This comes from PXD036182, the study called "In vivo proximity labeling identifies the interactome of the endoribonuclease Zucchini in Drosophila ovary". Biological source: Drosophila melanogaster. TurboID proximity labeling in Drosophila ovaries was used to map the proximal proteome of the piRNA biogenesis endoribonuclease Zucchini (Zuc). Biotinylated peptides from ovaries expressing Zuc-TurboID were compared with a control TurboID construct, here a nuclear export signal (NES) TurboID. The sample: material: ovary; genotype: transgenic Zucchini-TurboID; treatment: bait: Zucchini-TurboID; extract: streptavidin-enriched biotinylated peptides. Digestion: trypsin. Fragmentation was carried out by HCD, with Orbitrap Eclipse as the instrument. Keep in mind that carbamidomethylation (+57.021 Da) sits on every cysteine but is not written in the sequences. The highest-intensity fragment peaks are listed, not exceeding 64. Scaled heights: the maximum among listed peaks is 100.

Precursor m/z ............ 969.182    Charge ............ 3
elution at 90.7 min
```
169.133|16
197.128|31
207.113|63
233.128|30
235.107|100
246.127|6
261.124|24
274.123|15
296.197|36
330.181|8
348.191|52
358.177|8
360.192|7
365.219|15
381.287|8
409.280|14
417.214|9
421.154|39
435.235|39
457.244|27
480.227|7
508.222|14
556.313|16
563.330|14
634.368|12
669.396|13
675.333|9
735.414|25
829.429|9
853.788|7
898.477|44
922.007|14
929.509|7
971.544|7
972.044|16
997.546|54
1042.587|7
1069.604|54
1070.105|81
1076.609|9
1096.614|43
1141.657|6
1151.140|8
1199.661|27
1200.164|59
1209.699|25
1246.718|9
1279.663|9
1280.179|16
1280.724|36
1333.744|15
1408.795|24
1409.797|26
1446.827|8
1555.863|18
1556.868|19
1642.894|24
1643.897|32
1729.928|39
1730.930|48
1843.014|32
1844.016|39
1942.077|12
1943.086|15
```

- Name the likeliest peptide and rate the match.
  SFICPYPVVLSSFQALVVYTAKPYR - confident

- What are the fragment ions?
  b2 = 235.107, y19++ M+1 = 1070.105, a2 = 207.113, y21++ M+1 = 1200.164, y8 = 997.546, y19++ = 1069.604, b3 = 348.191, y15 M+1 = 1730.930, y7 = 898.477, y9 = 1096.614, y16 M+1 = 1844.016, y15 = 1729.928, internal CPY = 421.154, y3 = 435.235, internal PVV = 296.197, y11 = 1280.724, y16 = 1843.014, y14 M+1 = 1643.897, internal PV = 197.128, internal PY-CO = 233.128, y21++ = 1199.661, internal PYPV = 457.244, y12 M+1 = 1409.797, y6 = 735.414, y10 = 1209.699, y14 = 1642.894, internal PY = 261.124, y12 = 1408.795, y13 M+1 = 1556.868, y13 = 1555.863, internal PYPVV = 556.313, internal PV-CO = 169.133, y17 M+1 = 1943.086, internal IC = 274.123, y4 = 563.330, internal PVVL = 409.280, y16++ = 922.007, b4 = 508.222, internal PYPVVL = 669.396, y5 = 634.368, y17 = 1942.077, internal PYP = 358.177, y20++ = 1151.140, b3-H2O = 330.181, a4 = 480.227, internal YPV = 360.192, y17++ = 971.544, internal IC-CO = 246.127

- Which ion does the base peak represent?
  m/z 235.107 = b2; the first 2 residues (SF), charge 1+.

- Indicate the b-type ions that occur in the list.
  b2, b3 and b4.

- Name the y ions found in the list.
  y3, y4, y5, y6, y7, y8, y9, y10, y11, y12, y13, y14, y15, y16, y17, y19, y20 and y21.

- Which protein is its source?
  Protein tudor (tud, P25823), residues 1299 to 1323.